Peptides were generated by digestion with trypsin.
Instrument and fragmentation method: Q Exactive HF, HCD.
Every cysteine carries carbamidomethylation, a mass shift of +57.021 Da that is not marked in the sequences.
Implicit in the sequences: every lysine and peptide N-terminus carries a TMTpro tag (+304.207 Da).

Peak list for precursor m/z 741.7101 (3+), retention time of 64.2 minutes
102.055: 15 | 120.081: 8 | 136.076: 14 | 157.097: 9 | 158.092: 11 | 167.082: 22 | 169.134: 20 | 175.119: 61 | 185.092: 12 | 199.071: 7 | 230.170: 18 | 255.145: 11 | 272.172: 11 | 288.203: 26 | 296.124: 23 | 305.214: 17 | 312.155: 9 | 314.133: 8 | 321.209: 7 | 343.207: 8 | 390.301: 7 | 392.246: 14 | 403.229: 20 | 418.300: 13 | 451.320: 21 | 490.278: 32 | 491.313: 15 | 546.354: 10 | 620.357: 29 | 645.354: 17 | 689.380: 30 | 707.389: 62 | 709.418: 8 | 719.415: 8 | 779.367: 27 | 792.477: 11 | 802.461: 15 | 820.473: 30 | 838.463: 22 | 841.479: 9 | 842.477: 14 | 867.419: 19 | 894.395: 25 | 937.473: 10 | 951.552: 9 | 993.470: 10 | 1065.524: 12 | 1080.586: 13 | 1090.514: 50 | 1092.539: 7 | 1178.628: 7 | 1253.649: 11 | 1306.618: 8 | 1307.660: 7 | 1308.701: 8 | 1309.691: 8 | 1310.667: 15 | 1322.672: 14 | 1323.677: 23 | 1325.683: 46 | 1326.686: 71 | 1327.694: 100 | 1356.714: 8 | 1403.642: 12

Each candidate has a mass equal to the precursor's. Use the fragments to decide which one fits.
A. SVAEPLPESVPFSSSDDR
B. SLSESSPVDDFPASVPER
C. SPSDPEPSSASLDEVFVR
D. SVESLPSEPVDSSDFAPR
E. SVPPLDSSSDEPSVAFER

Choice D, SVESLPSEPVDSSDFAPR. Matched b and y ions by option: 3 for A, 2 for B, 2 for C, 14 for D and 3 for E.

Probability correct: 0.99
Ion assignments: 707.389 (b4+); 175.119 (y1+); 1090.514 (y10+); 490.278 (y4+); 820.473 (b5+); 689.380 (b4-H2O+); 620.357 (b3+); 779.367 (y7+); 894.395 (y8+); 296.124 (internal PSE-H2O); 305.214 (intact tag); 102.055 (Imm-E); 802.461 (b5-H2O+); 491.313 (b2+); 392.246 (b1+); 1403.642 (y13+); 792.477 (a5+); 272.172 (y2+); 158.092 (y1-NH3+); 255.145 (y2-NH3+); 993.470 (y9+); 312.155 (internal PVD); 120.081 (Imm-F); 343.207 (y3+); 314.133 (internal PSE)